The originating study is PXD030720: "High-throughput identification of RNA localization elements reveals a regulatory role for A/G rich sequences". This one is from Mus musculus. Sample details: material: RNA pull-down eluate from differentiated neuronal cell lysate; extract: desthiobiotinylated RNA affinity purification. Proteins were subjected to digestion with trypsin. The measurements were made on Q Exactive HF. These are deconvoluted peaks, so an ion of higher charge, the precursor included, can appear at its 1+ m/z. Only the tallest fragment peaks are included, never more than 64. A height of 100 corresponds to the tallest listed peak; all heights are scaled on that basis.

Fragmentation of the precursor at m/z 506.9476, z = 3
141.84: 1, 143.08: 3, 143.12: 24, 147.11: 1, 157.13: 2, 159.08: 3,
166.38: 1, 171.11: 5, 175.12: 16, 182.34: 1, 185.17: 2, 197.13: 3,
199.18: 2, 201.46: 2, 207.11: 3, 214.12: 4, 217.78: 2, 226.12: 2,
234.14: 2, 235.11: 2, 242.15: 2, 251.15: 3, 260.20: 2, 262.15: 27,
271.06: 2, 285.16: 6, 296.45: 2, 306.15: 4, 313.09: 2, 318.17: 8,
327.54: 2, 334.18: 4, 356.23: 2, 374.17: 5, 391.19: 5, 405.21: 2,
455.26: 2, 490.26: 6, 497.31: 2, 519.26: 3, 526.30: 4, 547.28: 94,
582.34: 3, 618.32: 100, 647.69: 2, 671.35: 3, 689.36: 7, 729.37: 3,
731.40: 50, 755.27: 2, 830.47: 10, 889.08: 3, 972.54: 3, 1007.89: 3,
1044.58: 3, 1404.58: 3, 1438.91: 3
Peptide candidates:
1. GLYAAAAAVLAGVESR [high, 99%]
Explained intensity: 83%
Cleavages seen: 12 of 15
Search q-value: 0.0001
Source protein: 28S rRNA (cytosine-C(5))-methyltransferase (Nsun5, Q8K4F6)
Location: 2-17
Protein's organism: Mus musculus
Precursor neutral mass: 1517.821 Da
Order not fixed by the main ion series: G1-L2, L10-A11
Ion assignments: 143.08: int AA; 143.12: a2+; 171.11: b2+; 175.12: y1+; 207.11: int YA-CO; 214.12: int AAA; 235.11: int YA; 242.15: int AAV; 262.15: y2+; 285.16: int AAAA; 306.15: int YAA; 334.18: b3+; 374.17: y3-NH3+; 391.19: y3+; 405.21: b4+; 490.26: y4+; 547.28: b6+; 618.32: b7+; 671.35: b8-H2O+; 689.36: b8+; 731.40: y7+; 830.47: y8+; 972.54: b11+